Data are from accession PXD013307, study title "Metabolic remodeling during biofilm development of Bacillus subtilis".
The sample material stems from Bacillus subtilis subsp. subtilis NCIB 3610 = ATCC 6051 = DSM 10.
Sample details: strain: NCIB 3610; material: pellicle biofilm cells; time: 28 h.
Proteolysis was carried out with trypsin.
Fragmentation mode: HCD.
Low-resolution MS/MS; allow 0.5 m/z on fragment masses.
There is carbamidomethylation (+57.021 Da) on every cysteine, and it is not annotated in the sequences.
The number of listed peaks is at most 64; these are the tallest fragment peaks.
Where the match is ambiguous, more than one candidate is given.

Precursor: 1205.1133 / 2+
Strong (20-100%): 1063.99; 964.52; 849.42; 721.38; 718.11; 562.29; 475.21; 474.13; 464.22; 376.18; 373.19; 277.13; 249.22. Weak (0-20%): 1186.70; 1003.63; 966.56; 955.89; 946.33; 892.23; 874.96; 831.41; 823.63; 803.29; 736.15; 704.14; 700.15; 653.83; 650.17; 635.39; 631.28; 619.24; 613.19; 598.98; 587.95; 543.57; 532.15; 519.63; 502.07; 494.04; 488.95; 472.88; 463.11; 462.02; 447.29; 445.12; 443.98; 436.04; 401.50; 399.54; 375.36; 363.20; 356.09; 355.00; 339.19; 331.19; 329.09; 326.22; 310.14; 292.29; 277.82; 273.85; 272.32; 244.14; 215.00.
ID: YLVVSGEPTSAEIVDLLEDTMK
Reliability: firm
PTMs: none
Formula: C106H173N23O38S
Mass error: +3.6 ppm
Bond coverage: 7 of 21
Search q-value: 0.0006
Taxon: Bacillus subtilis
Specificity: one end was not made by the enzyme
Order not fixed by the main ion series: Y1-L2, E7-V14, L16-K22
Identified fragments: a_2 (249.22), b_2 (277.13), b_3 (376.18), a_4 (447.29), b_4 (475.21), b_5 (562.29), b_6 (619.24), y_7-H2O or y_15^2+ (831.41), y_7 (849.42), b_9 or y_8-H2O (946.33), y_8 (964.52)